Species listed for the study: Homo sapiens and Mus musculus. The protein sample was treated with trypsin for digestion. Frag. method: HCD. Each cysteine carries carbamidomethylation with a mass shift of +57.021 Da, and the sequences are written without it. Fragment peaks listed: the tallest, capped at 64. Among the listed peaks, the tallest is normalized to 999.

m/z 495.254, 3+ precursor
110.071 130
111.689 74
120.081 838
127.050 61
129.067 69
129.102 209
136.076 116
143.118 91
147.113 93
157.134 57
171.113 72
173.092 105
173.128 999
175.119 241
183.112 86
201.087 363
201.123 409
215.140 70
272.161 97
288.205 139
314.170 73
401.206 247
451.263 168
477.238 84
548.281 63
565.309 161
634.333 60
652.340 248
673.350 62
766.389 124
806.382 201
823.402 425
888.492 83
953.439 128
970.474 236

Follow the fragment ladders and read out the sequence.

Precursor: m/z 495.254; charge: 3+; neutral mass: 1482.740 Da.

Here is the y series, read from the C-terminus and starting from water plus a proton (19.018):
y1 175.119: +156.101 = R
y2 288.205: +113.086 = L/I
y3 451.263: +163.058 = Y
y4 565.309: +114.046 = N
y5 652.340: +87.031 = S
y6 766.389: +114.049 = N
y7 823.402: +57.013 = G
y8 970.474: +147.072 = F
Final y -> MH+: 513.27 = a gap, left open

b series, read from the N-terminus, starting from a proton (1.007):
b2 201.123: +200.116 = a gap that may be L/I + S, or T + V (this step gives no order)
b3 272.161: +71.038 = A
b4 401.206: +129.045 = E

Between the cleavages of b 401.206 and y 970.474, by the precursor mass: 113.07 = L/I

Reading, N- to C-terminus: [gap 200.116]AELFGNSNYLR (unresolved stretches are given as masses). Any L could be I.

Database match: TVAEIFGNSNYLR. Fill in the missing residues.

200.116 Da is TV, whose residues add up to 200.116.
Peptide mass: 1482.747 Da (calculated).

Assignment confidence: 0.99
Ion assignments:
- immonium F, 120.081
- immonium Y, 136.076
- internal VA-28, 143.118
- internal VA, 171.113
- internal AE-28, 173.092
- a2, 173.128
- y1, 175.119
- b2-18, 183.112
- internal AE, 201.087
- b2, 201.123
- b3, 272.161
- y2, 288.205
- internal AEI, 314.170
- b4, 401.206
- y3, 451.263
- y4-17, 548.281
- y4, 565.309
- y5-18, 634.333
- y5, 652.340
- y6, 766.389
- y7-17, 806.382
- y7, 823.402
- y8-17, 953.439
- y8, 970.474